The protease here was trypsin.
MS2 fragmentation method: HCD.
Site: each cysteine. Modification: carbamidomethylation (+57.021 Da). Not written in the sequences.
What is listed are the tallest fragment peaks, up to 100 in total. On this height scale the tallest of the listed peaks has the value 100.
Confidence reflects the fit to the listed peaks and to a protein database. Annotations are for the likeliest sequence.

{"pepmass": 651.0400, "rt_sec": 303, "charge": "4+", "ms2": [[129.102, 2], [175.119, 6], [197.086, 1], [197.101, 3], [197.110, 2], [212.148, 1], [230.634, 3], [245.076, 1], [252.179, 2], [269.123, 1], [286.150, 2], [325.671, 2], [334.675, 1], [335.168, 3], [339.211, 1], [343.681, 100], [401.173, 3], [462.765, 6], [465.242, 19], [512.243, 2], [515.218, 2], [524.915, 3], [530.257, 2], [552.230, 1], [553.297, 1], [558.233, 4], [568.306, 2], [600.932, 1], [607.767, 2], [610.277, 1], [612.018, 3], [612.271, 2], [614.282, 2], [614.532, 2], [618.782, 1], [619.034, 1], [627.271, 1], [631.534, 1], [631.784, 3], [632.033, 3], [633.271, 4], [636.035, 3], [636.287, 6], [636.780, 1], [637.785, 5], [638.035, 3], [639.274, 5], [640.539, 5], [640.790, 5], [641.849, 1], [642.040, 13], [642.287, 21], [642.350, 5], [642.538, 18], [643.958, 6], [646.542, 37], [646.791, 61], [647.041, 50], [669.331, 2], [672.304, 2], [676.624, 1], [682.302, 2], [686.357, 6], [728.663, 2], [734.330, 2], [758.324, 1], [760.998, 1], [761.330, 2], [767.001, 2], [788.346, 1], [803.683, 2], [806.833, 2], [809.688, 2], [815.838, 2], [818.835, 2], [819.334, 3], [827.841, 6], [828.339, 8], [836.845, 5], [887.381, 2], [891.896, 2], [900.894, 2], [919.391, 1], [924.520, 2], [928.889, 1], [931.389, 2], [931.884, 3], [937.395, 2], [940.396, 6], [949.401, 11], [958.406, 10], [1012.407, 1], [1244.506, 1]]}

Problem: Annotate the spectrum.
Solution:
ion	m/z
y1 +R	175.12
y3++ +RE	230.63
y5 +PE	686.36
y5++	343.68
y7++ +KD	465.24
y12+++	524.92
y15+++ +NQD	643.96
y16+++ +D	682.30
y17+++ +R	734.33
y19++++ +RD	618.78
b2 +ER	286.15
b3 +D	401.17
b5 +RD	672.30
b8++ +NQD	515.22
b13++	836.85
b13+++	558.23
b14++ +K	900.89
b14+++	600.93
b15++ +D	958.41
b15+++	639.27
b19+++	809.69
y5-NH3	669.33
y5-H2O++	334.68
y5-NH3++	335.17
b2-NH3	269.12
b8-NH3	1012.41
b13-H2O++	827.84
b13-NH3++	828.34
b14-H2O++	891.90
b15-H2O++	949.40
precursor-H2O++++	646.54
precursor-NH3++++	646.79
PERE internal	512.24
y19++++ isotope	619.03
precursor-NH3++++ isotope	647.04

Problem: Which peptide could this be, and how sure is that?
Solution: ERDRDNQDREENDKDPERER (prob. 90%)